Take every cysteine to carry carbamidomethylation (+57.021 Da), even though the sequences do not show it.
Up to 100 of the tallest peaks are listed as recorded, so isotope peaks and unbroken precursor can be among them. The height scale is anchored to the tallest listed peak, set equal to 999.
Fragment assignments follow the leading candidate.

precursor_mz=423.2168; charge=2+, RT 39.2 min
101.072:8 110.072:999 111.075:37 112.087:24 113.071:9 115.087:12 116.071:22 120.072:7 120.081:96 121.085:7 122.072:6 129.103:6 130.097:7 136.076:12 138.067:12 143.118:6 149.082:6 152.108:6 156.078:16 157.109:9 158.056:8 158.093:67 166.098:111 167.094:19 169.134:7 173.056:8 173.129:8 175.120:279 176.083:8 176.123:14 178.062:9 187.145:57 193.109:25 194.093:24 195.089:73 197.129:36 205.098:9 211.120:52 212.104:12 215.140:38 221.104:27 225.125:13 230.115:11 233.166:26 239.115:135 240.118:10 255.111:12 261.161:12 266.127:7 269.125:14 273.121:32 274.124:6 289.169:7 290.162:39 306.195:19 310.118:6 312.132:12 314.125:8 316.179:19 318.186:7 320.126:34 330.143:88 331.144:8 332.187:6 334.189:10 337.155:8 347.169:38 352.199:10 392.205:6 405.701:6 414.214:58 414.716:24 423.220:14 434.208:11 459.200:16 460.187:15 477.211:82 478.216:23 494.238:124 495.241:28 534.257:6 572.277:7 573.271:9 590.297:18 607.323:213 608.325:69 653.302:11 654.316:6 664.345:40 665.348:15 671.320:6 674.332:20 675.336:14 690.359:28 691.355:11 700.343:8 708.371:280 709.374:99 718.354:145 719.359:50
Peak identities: 110.072 [immonium H]; 708.371 [y6]; 175.120 [y1]; 607.323 [y5]; 239.115 [b2]; 494.238 [y4]; 709.374 [y6 isotope]; 120.081 [immonium F]; 330.143 [y3-NH3]; 477.211 [y4-NH3]; 608.325 [y5 isotope]; 158.093 [y1-NH3]; 414.214 [parent-H2O++]; 187.145 [int TL-CO]; 211.120 [a2]; 347.169 [y3]; 215.140 [int TL]; 111.075 [immonium H isotope]; 197.129 [int TL-H2O]; 320.126 [int FGD]; 273.121 [y2-NH3]; 690.359 [y6-H2O]; 495.241 [y4 isotope]; 221.104 [b2-H2O]; 233.166 [int LF-CO]; 414.716 [parent-H2O++ isotope]; 112.087 [immonium R-NH3]; 478.216 [y4-NH3 isotope]; 590.297 [y5-NH3]; 176.123 [y1 isotope]; 423.220 [parent++]; 261.161 [int LF]; 653.302 [b6-H2O]; 240.118 [b2 isotope]; 352.199 [b3]; 334.189 [b3-H2O]; 205.098 [int FG]; 157.109 [y1-H2O]; 173.056 [int GD]; 331.144 [y3-NH3 isotope]; 121.085 [immonium F isotope]; 671.320 [b6]; 274.124 [y2-NH3 isotope]
Possible peptides:
- HTLFGDR (firm)
Precursor error: -0.1 ppm
Organism: Zalophus californianus
Neutral mass: 844.419 Da
Termini: one end was not made by the enzyme
Order not shown by the fragments: G5-D6

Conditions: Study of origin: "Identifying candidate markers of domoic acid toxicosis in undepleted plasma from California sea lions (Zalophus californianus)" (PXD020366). Species of origin: Zalophus californianus. Experimental condition: material: plasma, undepleted. Cleaved with trypsin. Spectra were acquired on Orbitrap Fusion Lumos.